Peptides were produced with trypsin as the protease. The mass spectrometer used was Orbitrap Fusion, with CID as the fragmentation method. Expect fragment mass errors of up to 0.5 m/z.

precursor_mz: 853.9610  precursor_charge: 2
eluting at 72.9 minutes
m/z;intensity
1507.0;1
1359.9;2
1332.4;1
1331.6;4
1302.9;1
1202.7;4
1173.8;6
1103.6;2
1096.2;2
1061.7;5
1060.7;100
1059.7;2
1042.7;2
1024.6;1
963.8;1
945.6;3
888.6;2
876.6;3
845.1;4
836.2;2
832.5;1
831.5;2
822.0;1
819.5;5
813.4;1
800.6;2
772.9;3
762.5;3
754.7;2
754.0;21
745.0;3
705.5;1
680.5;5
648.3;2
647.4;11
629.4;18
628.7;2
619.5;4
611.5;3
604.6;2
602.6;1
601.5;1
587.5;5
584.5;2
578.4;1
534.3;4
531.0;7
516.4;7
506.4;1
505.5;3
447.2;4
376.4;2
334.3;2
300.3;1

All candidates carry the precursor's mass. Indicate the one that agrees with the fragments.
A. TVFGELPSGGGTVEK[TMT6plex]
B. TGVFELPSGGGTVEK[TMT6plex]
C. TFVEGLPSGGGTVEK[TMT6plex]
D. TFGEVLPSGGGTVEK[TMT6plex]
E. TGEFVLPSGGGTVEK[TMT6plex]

A = TVFGELPSGGGTVEK[TMT6plex]. Count the b and y ions that match: 25 for A, 21 for B, 22 for C, 20 for D and 20 for E.

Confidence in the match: 99%
Labelled peaks: y1 = 376.4; y2 = 505.5; b5-H2O = 516.4; y9 2+ = 531.0; b5 = 534.3; a6 = 619.5; b6-H2O = 629.4; b6 = 647.4; b6 isotope = 648.3; y12 2+ = 680.5; y4 = 705.5; y13-H2O 2+ = 745.0; y13 2+ = 754.0; y5 = 762.5; y6 = 819.5; b8 = 831.5; b8 isotope = 832.5; prec-H2O 2+ = 845.1; y7 = 876.6; b9 = 888.6; y9-H2O = 1042.7; y9 = 1060.7; y9 isotope = 1061.7; b12 = 1103.6; y10 = 1173.8; b13 = 1202.7; b14 = 1331.6; y12 = 1359.9